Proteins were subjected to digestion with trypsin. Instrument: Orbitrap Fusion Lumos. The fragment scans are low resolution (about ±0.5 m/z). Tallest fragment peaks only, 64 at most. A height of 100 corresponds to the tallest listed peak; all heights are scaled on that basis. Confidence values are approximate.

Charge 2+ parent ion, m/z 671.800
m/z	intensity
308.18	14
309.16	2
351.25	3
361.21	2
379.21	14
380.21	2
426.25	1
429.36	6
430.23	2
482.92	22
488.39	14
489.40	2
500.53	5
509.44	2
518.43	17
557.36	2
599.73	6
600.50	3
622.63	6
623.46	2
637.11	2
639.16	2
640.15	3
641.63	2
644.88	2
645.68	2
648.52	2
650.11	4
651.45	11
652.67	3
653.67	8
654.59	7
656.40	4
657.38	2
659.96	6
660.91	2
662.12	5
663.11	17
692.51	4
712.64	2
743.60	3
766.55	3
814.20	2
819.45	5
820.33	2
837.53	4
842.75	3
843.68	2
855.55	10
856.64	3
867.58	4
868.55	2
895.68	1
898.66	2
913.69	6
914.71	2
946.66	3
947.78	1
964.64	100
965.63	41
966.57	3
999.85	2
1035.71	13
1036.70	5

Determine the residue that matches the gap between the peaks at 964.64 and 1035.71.
The peaks are 71.07 apart, matching alanine (A) with residue mass 71.04.

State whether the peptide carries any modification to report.
Nope.

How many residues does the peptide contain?
Peptide length = 12 residues.

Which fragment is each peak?
  308.18 b3
  351.25 a4
  379.21 b4
  380.21 b4 M+1
  482.92 y8++
  488.39 y4
  489.40 y4 M+1
  518.43 y9++
  651.45 y5
  663.11 parent-H2O++
  692.51 b7
  766.55 y6
  837.53 b8-H2O
  855.55 b8
  856.64 b8 M+1
  867.58 y7
  868.55 y7 M+1
  946.66 y8-H2O
  947.78 y8-H2O M+1
  964.64 y8
  965.63 y8 M+1
  1035.71 y9
  1036.70 y9 M+1

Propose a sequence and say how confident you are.
  SGYAPTDYPSER, 0.99

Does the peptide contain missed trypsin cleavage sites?
No missed sites.